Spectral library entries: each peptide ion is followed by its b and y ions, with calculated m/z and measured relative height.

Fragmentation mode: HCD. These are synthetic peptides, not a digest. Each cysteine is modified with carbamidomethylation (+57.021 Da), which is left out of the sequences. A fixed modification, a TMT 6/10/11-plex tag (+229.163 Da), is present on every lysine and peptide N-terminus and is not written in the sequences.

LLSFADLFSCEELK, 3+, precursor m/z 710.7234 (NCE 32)
- 343.254 6 = b1
- 376.276 81 = y1
- 456.338 6 = b2
- 489.360 59 = y2
- 543.370 10 = b3
- 618.402 42 = y3
- 690.439 16 = b4
- 747.445 42 = y4
- 761.476 11 = b5
- 876.503 100 = b6
- 907.476 24 = y5
- 989.587 62 = b7
- 994.508 30 = y6
- 1136.655 18 = b8
- 1141.576 5 = y7
- 1223.687 8 = b9

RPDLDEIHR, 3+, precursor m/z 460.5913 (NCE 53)
- 156.593 5 = y2^2
- 175.119 100 = y1
- 193.639 13 = b1^2
- 299.679 73 = b3^2
- 312.178 22 = y2
- 356.221 6 = b4^2
- 386.271 13 = b1
- 413.735 43 = b5^2
- 425.262 8 = y3
- 483.324 5 = b2
- 554.305 9 = y4
- 598.351 15 = b3
- 669.331 12 = y5
- 826.462 13 = b5

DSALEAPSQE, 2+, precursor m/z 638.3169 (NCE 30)
- 148.060 5 = y1
- 276.119 13 = y2
- 345.197 14 = b1
- 363.151 6 = y3
- 432.229 4 = b2
- 460.204 53 = y4
- 503.266 12 = b3
- 531.241 8 = y5
- 616.350 30 = b4
- 745.393 66 = b5
- 816.430 100 = b6
- 1000.515 6 = b8

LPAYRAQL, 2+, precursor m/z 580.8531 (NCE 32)
- 132.102 1 = y1
- 260.160 3 = y2
- 331.198 2 = y3
- 343.254 99 = b1
- 409.730 2 = y7^2
- 415.758 16 = b5^2
- 440.307 1 = b2
- 451.276 4 = b6^2
- 511.344 15 = b3
- 515.306 12 = b7^2
- 650.362 1 = y5
- 674.407 7 = b4
- 721.399 3 = y6
- 818.452 100 = y7

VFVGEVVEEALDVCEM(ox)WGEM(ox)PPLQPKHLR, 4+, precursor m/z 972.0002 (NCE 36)
- 175.119 11 = y1
- 288.203 4 = y2
- 329.239 7 = b1
- 425.262 6 = y3
- 440.290 7 = y5^2
- 476.307 7 = b2
- 504.319 3 = y6^2
- 575.375 15 = b3
- 632.397 7 = b4
- 657.914 51 = y9^2
- 731.432 12 = y10^2
- 761.440 70 = b5
- 795.953 5 = y11^2
- 824.464 24 = y12^2
- 860.508 100 = b6
- 879.573 28 = y5
- 917.503 16 = y13^2
- 959.576 53 = b7
- 991.021 6 = y14^2
- 1007.631 7 = y6
- 1055.542 9 = y15^2
- 1088.619 24 = b8
- 1135.558 12 = y16^2
- 1185.092 4 = y17^2
- 1217.661 20 = b9
- 1288.699 16 = b10
- 1299.147 2 = y19^2
- 1314.821 36 = y9
- 1401.783 5 = b11
- 1461.856 4 = y10
- 1516.810 11 = b12
- 1615.878 4 = b13

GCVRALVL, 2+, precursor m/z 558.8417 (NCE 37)
- 132.102 12 = y1
- 231.170 38 = y2
- 287.192 8 = b1
- 351.700 86 = b4^2
- 387.218 31 = b5^2
- 443.760 94 = b6^2
- 447.222 30 = b2
- 493.294 100 = b7^2
- 546.291 23 = b3
- 571.393 6 = y5
- 670.461 8 = y6
- 830.492 7 = y7
- 886.513 6 = b6

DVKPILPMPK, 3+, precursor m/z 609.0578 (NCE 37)
- 237.168 3 = y2^2
- 345.197 13 = b1
- 351.215 2 = y4^2
- 376.276 14 = y1
- 401.265 22 = b3^2
- 407.757 1 = y5^2
- 444.266 7 = b2
- 449.792 11 = b4^2
- 473.328 100 = y2
- 506.334 71 = b5^2
- 562.876 60 = b6^2
- 604.369 10 = y3
- 611.402 5 = b7^2
- 676.922 9 = b8^2
- 691.454 4 = y8^2
- 701.422 58 = y4
- 740.988 4 = y9^2
- 801.523 10 = b3
- 814.506 9 = y5
- 898.576 1 = b4
- 1011.660 7 = b5
- 1024.643 11 = y7
- 1124.744 9 = b6
- 1352.838 2 = b8

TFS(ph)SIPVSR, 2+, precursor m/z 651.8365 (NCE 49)
- 175.119 100 = y1
- 262.151 23 = y2
- 331.218 96 = b1
- 361.219 5 = y3
- 458.272 66 = y4
- 478.286 24 = b2
- 571.356 8 = y5
- 658.388 8 = y6

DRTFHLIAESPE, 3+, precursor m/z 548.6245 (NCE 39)
- 148.060 5 = y1
- 245.113 100 = y2
- 251.153 2 = b2^2
- 301.677 1 = b3^2
- 332.145 5 = y3
- 345.197 7 = b1
- 375.211 2 = b4^2
- 443.740 95 = b5^2
- 500.282 98 = b6^2
- 556.824 50 = b7^2
- 592.343 35 = b8^2
- 656.864 21 = b9^2
- 700.380 5 = b10^2
- 749.414 2 = b4
- 886.473 9 = b5
- 999.557 4 = b6